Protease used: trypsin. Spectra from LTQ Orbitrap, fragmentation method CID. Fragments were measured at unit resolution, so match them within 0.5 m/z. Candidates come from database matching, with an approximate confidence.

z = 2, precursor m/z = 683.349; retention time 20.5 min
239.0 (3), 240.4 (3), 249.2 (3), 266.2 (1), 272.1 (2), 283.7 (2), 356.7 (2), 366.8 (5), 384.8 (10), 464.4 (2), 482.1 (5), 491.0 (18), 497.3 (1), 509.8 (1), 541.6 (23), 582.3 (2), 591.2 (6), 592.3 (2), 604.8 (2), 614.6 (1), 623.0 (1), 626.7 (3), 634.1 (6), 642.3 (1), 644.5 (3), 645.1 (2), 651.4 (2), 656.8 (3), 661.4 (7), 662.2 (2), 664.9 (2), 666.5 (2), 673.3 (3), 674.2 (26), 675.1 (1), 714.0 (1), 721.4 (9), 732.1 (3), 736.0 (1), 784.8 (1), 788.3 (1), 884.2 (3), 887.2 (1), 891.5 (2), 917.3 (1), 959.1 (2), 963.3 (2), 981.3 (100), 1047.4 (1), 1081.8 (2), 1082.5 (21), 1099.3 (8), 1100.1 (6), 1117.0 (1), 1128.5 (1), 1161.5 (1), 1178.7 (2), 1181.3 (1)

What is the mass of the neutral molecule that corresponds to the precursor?
The value is 1364.683 Da, the product of (m/z − 1.00728) and 2.

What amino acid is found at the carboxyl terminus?
The residue is arginine (R).

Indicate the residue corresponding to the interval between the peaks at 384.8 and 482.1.
The gap equals 97.3 and corresponds to proline (P), which has a residue mass of 97.1.

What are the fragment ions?
634.1 [y6], 721.4 [y7], 884.2 [y8], 981.3 [y9], 491.0 [y9²⁺], 1082.5 [y10], 541.6 [y10²⁺], 591.2 [y11²⁺], 626.7 [y12²⁺], 384.8 [b4], 482.1 [b5], 732.1 [b7], 674.2 [precursor-H2O²⁺]

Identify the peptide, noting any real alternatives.
IAVTPYSPM[Oxidation]ASGR 0.99